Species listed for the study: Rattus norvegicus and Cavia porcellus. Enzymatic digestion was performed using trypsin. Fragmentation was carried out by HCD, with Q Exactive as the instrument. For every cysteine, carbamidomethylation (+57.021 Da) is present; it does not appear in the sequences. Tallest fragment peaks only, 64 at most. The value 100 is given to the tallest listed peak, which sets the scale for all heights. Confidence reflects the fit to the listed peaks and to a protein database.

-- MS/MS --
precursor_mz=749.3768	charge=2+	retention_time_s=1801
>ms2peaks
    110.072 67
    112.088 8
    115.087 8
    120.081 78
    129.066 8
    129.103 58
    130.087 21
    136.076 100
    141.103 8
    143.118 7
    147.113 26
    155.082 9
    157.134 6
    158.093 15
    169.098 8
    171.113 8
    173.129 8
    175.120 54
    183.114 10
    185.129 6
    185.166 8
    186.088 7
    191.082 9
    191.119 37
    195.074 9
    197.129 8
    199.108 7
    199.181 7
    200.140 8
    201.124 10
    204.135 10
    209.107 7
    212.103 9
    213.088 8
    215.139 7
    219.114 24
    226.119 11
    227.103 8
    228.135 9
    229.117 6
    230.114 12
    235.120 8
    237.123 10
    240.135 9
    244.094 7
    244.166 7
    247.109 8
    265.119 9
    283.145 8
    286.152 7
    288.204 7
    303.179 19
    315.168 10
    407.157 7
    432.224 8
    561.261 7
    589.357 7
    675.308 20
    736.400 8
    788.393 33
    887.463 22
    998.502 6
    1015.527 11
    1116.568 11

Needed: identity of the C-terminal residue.
Arginine, symbol R.

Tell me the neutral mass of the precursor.
That works out to 1496.739 Da: (m/z − 1.00728) × 2.

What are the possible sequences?
AFYTQVLNEEQR
Probability correct: 0.99
Also possible: -

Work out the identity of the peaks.
imm Y = 136.076 | imm F = 120.081 | y1 = 175.120 | a2 = 191.119 | y6 = 788.393 | b2 = 219.114 | y7 = 887.463 | y5 = 675.308 | y2 = 303.179 | y1-17 = 158.093 | int. TQ = 230.114 | y8 = 1015.527 | y9 = 1116.568 | int. YT-28 = 237.123 | int. QV = 228.135 | int. TQ-18 = 212.103 | int. YT = 265.119 | imm R-17 = 112.088 | y3 = 432.224 | int. QV-28 = 200.140 | int. YT-18 = 247.109 | int. NE = 244.094 | y4 = 561.261 | y2-17 = 286.152 | y8-17 = 998.502

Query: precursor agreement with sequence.
With a calculated m/z of 749.3703, the error comes to +8.7 ppm.

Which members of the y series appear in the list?
y1, y2, y3, y4, y5, y6, y7, y8 and y9.

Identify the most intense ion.
Peak at m/z 136.076, assigned imm Y: the immonium ion of tyrosine.